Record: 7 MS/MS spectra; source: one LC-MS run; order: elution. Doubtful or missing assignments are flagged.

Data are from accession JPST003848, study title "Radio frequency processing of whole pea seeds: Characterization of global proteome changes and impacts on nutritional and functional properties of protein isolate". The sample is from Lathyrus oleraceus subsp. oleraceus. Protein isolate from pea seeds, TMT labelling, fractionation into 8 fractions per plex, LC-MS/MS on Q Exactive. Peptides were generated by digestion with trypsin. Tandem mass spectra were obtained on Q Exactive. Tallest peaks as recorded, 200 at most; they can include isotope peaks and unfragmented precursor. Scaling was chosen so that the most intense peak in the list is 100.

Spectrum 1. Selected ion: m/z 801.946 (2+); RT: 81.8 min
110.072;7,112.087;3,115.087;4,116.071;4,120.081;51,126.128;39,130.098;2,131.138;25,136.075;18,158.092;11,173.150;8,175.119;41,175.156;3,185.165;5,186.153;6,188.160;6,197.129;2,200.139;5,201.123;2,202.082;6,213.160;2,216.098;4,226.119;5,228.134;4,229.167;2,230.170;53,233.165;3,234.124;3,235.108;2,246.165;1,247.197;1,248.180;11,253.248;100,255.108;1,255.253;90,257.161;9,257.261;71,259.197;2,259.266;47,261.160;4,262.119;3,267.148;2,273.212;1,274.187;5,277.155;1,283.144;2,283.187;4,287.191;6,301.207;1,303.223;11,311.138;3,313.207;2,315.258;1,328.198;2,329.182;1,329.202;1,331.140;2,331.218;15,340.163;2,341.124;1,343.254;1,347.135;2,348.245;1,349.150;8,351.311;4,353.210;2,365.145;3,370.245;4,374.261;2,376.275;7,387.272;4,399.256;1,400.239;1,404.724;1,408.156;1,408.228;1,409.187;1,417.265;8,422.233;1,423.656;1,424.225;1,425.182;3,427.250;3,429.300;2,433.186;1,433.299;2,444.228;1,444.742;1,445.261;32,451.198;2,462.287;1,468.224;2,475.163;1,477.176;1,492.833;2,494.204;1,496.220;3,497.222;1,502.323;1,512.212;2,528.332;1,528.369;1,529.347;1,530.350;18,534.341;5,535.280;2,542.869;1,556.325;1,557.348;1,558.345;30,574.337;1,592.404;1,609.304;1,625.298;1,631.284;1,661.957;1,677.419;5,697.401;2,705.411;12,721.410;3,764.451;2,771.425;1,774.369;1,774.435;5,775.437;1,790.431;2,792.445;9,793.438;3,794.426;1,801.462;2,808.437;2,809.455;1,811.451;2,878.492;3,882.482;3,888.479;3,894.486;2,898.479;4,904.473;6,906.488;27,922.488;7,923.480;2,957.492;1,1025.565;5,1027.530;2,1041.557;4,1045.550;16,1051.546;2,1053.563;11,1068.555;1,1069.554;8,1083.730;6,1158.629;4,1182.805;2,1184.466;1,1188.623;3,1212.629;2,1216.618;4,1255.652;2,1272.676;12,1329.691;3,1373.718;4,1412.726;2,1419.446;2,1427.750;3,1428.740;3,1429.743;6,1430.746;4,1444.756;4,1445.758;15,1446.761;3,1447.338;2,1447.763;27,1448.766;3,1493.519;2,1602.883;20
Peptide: [+229.1629]-SQLFSNSYAK[+229.1629], tentative, 40% or [+229.1629]-SQLFSNYSAK[+229.1629], doubtful, 35% or another sequence or form, doubtful, 25%
Two adjacent residues could be the other way round.
Precursor neutral mass: 1601.877 Da
Peak identities (top candidate):
* 120.081 = imm(F)
* 126.128 = reporter ion
* 131.138 = reporter ion
* 136.075 = imm(Y)
* 230.170 = cleaved tag
* 331.140 = internal-FSN-H2O
* 347.135 = internal-NSY-H2O
* 349.150 = internal-FSN
* 365.145 = internal-NSY
* 376.275 = y1
* 417.265 = a2
* 427.250 = b2-H2O
* 429.300 = y2-H2O
* 445.261 = b2
* 530.350 = a3
* 558.345 = b3
* 677.419 = a4
* 697.401 = y4
* 705.411 = b4
* 764.451 = a5
* 774.435 = b5-H2O
* 775.437 = b5-H2O iso1
* 792.445 = b5
* 793.438 = precursor-NH3++
* 794.426 = y5-NH3
* 811.451 = y5
* 878.492 = a6
* 888.479 = b6-H2O
* 898.479 = y6
* 906.488 = b6
* 1027.530 = y7-H2O
* 1045.550 = y7
* 1158.629 = y8
* 1602.883 = precursor

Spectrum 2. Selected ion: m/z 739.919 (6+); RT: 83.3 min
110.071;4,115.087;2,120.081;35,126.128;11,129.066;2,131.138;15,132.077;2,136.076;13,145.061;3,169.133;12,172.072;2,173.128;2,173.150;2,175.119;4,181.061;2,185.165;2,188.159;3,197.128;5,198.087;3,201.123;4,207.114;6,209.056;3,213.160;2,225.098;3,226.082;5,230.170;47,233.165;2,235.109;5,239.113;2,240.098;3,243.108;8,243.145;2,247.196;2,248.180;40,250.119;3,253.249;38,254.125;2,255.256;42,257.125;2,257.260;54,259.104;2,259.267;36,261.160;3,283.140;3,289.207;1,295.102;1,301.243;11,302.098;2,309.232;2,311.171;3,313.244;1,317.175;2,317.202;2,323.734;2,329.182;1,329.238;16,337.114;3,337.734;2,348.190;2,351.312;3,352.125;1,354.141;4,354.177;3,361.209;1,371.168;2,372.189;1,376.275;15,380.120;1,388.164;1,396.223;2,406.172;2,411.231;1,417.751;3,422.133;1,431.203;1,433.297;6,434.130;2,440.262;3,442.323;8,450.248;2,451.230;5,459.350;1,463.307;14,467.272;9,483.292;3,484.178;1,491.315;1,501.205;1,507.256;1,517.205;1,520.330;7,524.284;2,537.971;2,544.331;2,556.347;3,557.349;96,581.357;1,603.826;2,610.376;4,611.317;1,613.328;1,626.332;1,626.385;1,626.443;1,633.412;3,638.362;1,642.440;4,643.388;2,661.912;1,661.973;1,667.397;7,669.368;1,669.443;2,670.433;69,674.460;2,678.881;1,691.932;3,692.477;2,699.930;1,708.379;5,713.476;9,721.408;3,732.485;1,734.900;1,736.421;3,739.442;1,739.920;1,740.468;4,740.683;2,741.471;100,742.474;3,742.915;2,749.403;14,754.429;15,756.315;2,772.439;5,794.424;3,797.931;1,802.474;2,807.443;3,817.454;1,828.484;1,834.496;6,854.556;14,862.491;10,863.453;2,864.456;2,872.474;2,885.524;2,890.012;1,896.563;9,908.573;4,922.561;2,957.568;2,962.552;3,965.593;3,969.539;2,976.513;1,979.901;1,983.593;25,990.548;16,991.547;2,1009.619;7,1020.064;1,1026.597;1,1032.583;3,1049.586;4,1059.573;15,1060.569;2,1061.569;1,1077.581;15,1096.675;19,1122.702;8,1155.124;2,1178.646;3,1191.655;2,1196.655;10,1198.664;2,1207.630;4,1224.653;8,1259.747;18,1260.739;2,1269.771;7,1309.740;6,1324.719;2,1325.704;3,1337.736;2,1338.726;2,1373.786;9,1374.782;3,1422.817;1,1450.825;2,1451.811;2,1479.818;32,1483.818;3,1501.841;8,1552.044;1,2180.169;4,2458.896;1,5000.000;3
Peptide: [+229.1629]-VLDLAIPVN[+0.9840]RPGQLQSFLLSGNK[+229.1629]NQQNYLSGFSK[+229.1629], doubtful, 30% or [+229.1629]-VLDLAIPVNRPGQLQSFLLSGNK[+229.1629]NQQNYLSGFSK[+229.1629] with an M+1 precursor, doubtful, 15% or [+229.1629]-VLDLAIPVNRPGQLQSFLLSGN[+0.9840]K[+229.1629]NQQNYLSGFSK[+229.1629], doubtful, 10% or [+229.1629]-VLDLAIPVNRPGQLQSFLLSGNK[+229.1629]N[+0.9840]QQNYLSGFSK[+229.1629], doubtful, 10% or another sequence or form, doubtful, 35%
The extra dalton could be deamidation or an isotope peak.
Precursor neutral mass: 4433.470 Da
Peak identities (top candidate):
* 120.081 = imm(F)
* 126.128 = reporter ion
* 131.138 = reporter ion
* 136.076 = imm(Y)
* 230.170 = cleaved tag
* 259.104 = internal-SGN
* 283.140 = internal-PGQ
* 301.243 = a1
* 311.171 = internal-LQS-H2O
* 329.182 = internal-LQS
* 329.238 = b1
* 348.190 = internal-SFL
* 371.168 = internal-NQQ
* 372.189 = internal-LSGN
* 376.275 = y1
* 396.223 = internal-PGQL
* 406.172 = internal-QNY
* 442.323 = b2
* 463.307 = y2
* 524.284 = internal-PGQLQ
* 557.349 = b3
* 610.376 = y3
* 611.317 = internal-PGQLQS
* 642.440 = a4
* 667.397 = y4
* 670.433 = b4
* 736.421 = y5-H2O
* 739.920 = precursor^6
* 754.429 = y5
* 802.474 = b13++
* 854.556 = b6
* 1178.646 = y17++
* 1324.719 = b32+++

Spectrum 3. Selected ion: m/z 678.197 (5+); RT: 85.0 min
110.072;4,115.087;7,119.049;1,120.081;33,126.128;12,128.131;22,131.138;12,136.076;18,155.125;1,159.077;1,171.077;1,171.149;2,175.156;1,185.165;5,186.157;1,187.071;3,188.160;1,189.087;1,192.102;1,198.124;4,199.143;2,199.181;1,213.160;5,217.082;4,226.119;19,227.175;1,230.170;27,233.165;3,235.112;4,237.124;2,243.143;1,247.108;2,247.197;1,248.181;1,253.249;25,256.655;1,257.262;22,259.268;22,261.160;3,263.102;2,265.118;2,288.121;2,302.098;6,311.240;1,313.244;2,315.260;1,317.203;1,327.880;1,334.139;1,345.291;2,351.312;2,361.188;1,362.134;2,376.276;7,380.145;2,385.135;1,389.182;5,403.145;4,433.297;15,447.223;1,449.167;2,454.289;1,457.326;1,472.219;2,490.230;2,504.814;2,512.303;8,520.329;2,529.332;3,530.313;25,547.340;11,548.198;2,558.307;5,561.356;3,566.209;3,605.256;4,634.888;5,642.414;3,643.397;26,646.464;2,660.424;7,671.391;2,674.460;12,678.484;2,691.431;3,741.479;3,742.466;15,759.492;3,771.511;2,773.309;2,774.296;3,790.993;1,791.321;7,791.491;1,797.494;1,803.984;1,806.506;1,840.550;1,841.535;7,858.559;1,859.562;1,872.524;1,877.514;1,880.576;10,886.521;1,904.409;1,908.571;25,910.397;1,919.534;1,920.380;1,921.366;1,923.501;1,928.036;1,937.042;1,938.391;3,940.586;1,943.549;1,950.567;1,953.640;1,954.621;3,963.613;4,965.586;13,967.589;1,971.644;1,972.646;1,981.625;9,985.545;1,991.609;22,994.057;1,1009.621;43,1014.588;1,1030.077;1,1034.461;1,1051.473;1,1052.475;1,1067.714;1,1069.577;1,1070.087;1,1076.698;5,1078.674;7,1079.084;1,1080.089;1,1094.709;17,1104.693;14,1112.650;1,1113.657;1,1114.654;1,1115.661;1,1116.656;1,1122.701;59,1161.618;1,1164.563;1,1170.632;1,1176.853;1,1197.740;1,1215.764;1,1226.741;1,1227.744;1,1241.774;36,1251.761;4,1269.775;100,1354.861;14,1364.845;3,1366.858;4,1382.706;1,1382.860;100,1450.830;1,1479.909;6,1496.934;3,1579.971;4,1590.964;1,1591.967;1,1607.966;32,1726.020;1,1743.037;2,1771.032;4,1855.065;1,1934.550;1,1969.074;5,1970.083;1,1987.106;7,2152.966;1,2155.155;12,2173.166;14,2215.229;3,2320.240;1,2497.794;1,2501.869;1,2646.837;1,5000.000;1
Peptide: unidentified
Precursor neutral mass: 3385.949 Da

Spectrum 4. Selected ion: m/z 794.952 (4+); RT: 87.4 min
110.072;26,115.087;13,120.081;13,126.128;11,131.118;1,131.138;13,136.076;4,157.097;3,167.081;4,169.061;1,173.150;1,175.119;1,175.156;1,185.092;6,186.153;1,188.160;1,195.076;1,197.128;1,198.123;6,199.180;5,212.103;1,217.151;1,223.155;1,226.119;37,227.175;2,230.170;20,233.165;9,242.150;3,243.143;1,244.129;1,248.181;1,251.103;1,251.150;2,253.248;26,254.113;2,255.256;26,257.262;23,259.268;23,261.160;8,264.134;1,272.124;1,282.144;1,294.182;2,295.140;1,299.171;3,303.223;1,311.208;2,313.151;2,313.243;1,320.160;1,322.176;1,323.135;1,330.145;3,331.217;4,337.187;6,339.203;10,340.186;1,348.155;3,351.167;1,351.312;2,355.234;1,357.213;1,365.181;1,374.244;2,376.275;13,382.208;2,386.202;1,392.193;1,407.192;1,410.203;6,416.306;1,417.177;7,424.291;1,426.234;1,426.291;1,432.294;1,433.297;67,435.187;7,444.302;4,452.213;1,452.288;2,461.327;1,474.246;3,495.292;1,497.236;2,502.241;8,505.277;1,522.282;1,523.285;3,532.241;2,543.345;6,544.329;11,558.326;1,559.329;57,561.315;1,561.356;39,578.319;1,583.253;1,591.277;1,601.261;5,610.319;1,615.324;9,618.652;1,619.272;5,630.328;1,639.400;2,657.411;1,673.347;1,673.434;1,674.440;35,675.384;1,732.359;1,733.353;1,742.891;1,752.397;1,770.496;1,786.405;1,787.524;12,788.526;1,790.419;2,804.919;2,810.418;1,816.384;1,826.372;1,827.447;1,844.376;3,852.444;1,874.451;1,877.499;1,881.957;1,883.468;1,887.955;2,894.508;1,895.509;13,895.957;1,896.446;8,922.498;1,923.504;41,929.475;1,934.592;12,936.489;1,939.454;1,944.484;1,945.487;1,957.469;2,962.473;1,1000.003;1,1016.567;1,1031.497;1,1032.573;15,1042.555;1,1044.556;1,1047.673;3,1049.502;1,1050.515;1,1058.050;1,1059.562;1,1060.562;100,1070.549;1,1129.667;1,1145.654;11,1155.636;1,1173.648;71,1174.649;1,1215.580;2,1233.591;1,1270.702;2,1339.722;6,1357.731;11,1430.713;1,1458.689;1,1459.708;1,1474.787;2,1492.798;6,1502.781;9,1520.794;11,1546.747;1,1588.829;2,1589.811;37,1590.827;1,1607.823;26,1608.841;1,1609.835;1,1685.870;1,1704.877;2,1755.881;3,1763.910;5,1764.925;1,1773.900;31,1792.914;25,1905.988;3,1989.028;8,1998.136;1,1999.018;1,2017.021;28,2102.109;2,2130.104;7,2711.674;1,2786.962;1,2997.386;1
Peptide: [+229.1629]-TIDPN[-17.0265]GLHLPSYSPSPQLIFIIQGK[+229.1629], leaning, 70% or another sequence or form, doubtful, 30%
Precursor neutral mass: 3175.779 Da
Peak identities:
* 110.072 = imm(H)
* 120.081 = imm(F)
* 126.128 = reporter ion
* 131.138 = reporter ion
* 136.076 = imm(Y)
* 157.097 = internal-PS-CO
* 167.081 = internal-PN[-17.0265]-CO
* 185.092 = internal-PS
* 195.076 = internal-PN[-17.0265]
* 198.123 = internal-PQ-CO
* 199.180 = internal-LI-CO
* 217.151 = y2++
* 223.155 = internal-LH-CO
* 226.119 = internal-PQ
* 227.175 = internal-LI
* 230.170 = cleaved tag
* 233.165 = internal-IF-CO
* 242.150 = internal-QL
* 251.103 = internal-SY
* 251.150 = internal-LH
* 254.113 = internal-SPS-H2O
* 261.160 = internal-IF
* 264.134 = internal-PSP-H2O
* 272.124 = internal-SPS
* 282.144 = internal-PSP
* 295.140 = internal-SPQ-H2O
* 299.171 = internal-IQG
* 303.223 = a1
* 313.151 = internal-SPQ
* 330.145 = internal-PSY-H2O
* 331.217 = b1
* 339.203 = internal-PQL
* 348.155 = internal-PSY
* 355.234 = internal-QLI
* 365.181 = internal-PN[-17.0265]GL
* 374.244 = internal-LIF
* 376.275 = y1
* 410.203 = internal-PSPQ
* 416.306 = a2
* 426.234 = internal-SPQL
* 426.291 = b2-H2O
* 433.297 = y2
* 435.187 = internal-PSYS
* 444.302 = b2
* 452.288 = internal-PQLI
* 502.241 = internal-PN[-17.0265]GLH
* 523.285 = internal-PSPQL
* 532.241 = internal-PSYSP
* 543.345 = y3-H2O
* 544.329 = y3-NH3
* 559.329 = b3
* 561.356 = y3
* 578.319 = b9-H2O++
* 615.324 = internal-PN[-17.0265]GLHL
* 619.272 = internal-PSYSPS
* 657.411 = y4-NH3
* 674.440 = y4
* 770.496 = y5-NH3
* 787.524 = y5
* 788.526 = y5 iso1
* 810.418 = b6
* 895.509 = a7
* 923.504 = b7
* 934.592 = y6
* 1000.003 = b17-H2O++
* 1032.573 = a8
* 1042.555 = b8-H2O
* 1047.673 = y7
* 1060.562 = b8
* 1145.654 = a9
* 1155.636 = b9-H2O
* 1173.648 = b9
* 1174.649 = b9 iso1
* 1270.702 = b10
* 1339.722 = b11-H2O
* 1357.731 = b11
* 1492.798 = a12
* 1502.781 = b12-H2O
* 1520.794 = b12
* 1589.811 = b13-H2O
* 1590.827 = b13-H2O iso1
* 1607.823 = b13
* 1704.877 = b14
* 1773.900 = b15-H2O
* 1989.028 = a17
* 1999.018 = b17-H2O
* 2017.021 = b17
* 2102.109 = a18
* 2130.104 = b18

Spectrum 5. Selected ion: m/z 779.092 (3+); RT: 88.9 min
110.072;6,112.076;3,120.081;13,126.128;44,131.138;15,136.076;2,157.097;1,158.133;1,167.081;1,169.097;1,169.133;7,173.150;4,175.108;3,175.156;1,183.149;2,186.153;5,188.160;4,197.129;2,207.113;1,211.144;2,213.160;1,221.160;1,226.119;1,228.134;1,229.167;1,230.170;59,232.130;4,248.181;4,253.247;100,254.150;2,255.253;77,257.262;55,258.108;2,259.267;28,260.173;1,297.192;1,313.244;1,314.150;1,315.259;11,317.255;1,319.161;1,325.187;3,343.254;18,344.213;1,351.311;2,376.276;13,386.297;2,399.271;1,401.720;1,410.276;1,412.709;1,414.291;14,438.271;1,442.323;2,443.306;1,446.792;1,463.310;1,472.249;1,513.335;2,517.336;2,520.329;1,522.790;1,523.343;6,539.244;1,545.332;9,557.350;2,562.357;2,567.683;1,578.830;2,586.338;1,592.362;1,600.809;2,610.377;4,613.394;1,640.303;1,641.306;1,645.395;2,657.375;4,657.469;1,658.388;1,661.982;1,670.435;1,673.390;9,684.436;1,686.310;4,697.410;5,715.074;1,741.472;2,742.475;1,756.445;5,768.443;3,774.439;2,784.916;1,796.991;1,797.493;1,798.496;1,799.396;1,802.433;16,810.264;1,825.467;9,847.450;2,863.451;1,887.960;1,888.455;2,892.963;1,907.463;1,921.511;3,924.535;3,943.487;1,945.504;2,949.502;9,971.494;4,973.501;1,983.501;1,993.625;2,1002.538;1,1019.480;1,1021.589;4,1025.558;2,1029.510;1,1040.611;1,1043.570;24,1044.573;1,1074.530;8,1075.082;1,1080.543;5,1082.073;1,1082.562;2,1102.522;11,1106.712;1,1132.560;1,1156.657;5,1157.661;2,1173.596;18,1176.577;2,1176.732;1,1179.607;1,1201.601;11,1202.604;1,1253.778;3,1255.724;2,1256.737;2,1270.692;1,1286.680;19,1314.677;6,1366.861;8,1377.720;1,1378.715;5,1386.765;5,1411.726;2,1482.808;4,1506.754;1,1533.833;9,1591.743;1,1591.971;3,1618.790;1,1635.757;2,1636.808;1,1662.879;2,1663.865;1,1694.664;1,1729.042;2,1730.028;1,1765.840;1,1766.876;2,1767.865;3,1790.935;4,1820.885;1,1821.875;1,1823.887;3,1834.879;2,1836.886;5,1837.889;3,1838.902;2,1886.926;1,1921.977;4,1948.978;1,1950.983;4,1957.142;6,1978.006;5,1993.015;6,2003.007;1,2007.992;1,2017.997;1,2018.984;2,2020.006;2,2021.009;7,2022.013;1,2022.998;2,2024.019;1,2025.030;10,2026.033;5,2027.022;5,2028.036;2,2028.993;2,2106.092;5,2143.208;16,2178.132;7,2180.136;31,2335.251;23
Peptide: no confident match
Precursor neutral mass: 2334.254 Da

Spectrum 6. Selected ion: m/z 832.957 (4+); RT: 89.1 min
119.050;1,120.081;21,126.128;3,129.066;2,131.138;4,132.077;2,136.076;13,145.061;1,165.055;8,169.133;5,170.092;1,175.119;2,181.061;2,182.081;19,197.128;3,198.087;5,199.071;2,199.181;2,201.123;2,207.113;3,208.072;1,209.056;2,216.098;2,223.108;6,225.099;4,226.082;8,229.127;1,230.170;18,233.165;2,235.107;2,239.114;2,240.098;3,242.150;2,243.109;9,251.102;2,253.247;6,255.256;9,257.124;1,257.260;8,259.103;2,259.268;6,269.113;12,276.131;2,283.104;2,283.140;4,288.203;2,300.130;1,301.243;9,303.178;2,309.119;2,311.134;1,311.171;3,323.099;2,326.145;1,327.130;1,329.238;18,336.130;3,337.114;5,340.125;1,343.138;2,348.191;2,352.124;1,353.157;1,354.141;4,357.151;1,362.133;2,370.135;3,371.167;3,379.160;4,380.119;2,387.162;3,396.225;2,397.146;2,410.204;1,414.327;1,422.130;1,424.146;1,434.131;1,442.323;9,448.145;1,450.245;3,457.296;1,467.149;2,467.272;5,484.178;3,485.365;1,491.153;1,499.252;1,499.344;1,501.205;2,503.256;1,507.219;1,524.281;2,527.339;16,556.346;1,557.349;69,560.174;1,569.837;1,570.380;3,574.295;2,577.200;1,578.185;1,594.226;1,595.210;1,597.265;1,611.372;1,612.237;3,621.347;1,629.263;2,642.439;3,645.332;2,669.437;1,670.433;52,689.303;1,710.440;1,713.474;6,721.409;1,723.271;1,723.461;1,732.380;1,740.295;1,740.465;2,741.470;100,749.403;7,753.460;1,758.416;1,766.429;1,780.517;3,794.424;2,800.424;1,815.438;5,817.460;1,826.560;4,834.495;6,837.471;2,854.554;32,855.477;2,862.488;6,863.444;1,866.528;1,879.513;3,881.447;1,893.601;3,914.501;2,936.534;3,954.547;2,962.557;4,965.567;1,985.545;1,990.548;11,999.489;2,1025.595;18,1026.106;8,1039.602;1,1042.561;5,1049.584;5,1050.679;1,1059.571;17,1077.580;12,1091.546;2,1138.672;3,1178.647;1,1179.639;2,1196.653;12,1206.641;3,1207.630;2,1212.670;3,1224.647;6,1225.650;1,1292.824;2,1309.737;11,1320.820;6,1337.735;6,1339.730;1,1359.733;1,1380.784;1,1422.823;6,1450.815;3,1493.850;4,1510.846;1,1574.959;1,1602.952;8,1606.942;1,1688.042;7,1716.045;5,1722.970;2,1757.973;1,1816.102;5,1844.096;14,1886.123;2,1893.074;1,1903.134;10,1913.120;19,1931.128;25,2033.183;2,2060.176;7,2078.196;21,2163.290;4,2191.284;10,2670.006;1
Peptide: [+229.1629]-VLDLAIPVNRPGQLQSFLLSGNQNQQSY, confident, 99%
Mods: a TMT 6/10/11-plex tag on the N-terminus
Molecular formula: C145[13C]4H239N40[15N]O45
Precursor neutral mass: 3327.799 Da
Peak identities:
* 120.081 = imm(F)
* 126.128 = reporter ion
* 131.138 = reporter ion
* 136.076 = imm(Y)
* 145.061 = internal-SG
* 169.133 = internal-PV-CO
* 182.081 = y1
* 197.128 = internal-PV
* 198.087 = internal-QS-H2O
* 201.123 = internal-LS
* 207.113 = internal-SF-CO
* 216.098 = internal-QS
* 229.127 = internal-QQ-CO
* 230.170 = cleaved tag
* 235.107 = internal-SF
* 242.150 = internal-QL
* 243.109 = internal-NQ
* 251.102 = y2-H2O
* 257.124 = internal-QQ
* 259.103 = internal-SGN
* 269.113 = y2
* 283.140 = internal-PGQ
* 300.130 = internal-GNQ
* 301.243 = a1
* 311.171 = internal-PVN
* 329.238 = b1
* 348.191 = internal-SFL
* 357.151 = internal-NQN
* 371.167 = internal-QNQ
* 379.160 = y3-H2O
* 387.162 = internal-SGNQ
* 396.225 = internal-PGQL
* 414.327 = a2
* 442.323 = b2
* 467.272 = internal-PVNR
* 507.219 = y4-H2O
* 524.281 = internal-PGQLQ
* 557.349 = b3
* 621.347 = internal-PVNRPG
* 642.439 = a4
* 670.433 = b4
* 713.474 = a5
* 723.461 = b5-H2O
* 741.470 = b5
* 826.560 = a6
* 854.554 = b6
* 1039.602 = b17++
* 1050.679 = b8
* 1292.824 = a10
* 1320.820 = b10
* 1574.959 = a13
* 1602.952 = b13
* 1688.042 = a14
* 1716.045 = b14
* 1816.102 = a15
* 1844.096 = b15
* 1903.134 = a16
* 1913.120 = b16-H2O
* 1931.128 = b16
* 2060.176 = b17-H2O
* 2078.196 = b17
* 2163.290 = a18
* 2191.284 = b18

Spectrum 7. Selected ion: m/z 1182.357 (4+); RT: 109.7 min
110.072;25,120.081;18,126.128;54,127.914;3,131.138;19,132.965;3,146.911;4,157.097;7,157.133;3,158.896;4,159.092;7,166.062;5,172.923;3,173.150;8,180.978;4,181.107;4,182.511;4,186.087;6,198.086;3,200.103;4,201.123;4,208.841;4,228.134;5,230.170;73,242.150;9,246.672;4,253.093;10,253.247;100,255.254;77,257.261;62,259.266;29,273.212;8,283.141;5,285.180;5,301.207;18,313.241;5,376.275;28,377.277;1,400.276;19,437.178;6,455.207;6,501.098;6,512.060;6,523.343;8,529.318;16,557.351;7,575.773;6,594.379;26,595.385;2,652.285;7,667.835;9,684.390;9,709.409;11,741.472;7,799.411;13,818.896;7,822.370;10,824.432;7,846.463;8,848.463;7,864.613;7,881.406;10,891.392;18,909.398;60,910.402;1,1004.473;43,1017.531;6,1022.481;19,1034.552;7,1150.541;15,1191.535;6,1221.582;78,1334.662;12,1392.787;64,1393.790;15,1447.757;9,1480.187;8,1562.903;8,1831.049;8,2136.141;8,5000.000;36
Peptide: [+229.1629]-AVEC[+45.9877]SGSIQAIISAFEC[+45.9877]VHDGWGVAVLVGIPNK[+229.1629]DDAFK[+229.1629] with an M+1 precursor, fairly confident, 90%
Precursor neutral mass: 4725.399 Da (M+1 peak)
Peak identities:
* 110.072 = imm(H)
* 120.081 = imm(F)
* 126.128 = reporter ion
* 131.138 = reporter ion
* 157.097 = internal-GV
* 159.092 = imm(W)
* 200.103 = internal-QA
* 201.123 = internal-SI
* 228.134 = internal-GVA
* 230.170 = cleaved tag
* 242.150 = internal-IQ
* 253.093 = internal-HD
* 273.212 = a1
* 301.207 = b1
* 376.275 = y1
* 377.277 = y1 iso1
* 400.276 = b2
* 523.343 = y2
* 529.318 = b3
* 594.379 = y3
* 595.385 = y3 iso1
* 684.390 = internal-PNK[+229.1629]D
* 709.409 = y4
* 799.411 = internal-PNK[+229.1629]DD
* 822.370 = b6
* 824.432 = y5
* 881.406 = a7
* 891.392 = b7-H2O
* 909.398 = b7
* 910.402 = b7 iso1
* 1004.473 = b8-H2O
* 1022.481 = b8
* 1150.541 = b9
* 1191.535 = b20++
* 1221.582 = b10
* 1334.662 = b11
* 1392.787 = y8
* 1393.790 = y8 iso1
* 1447.757 = b12
* 1562.903 = y10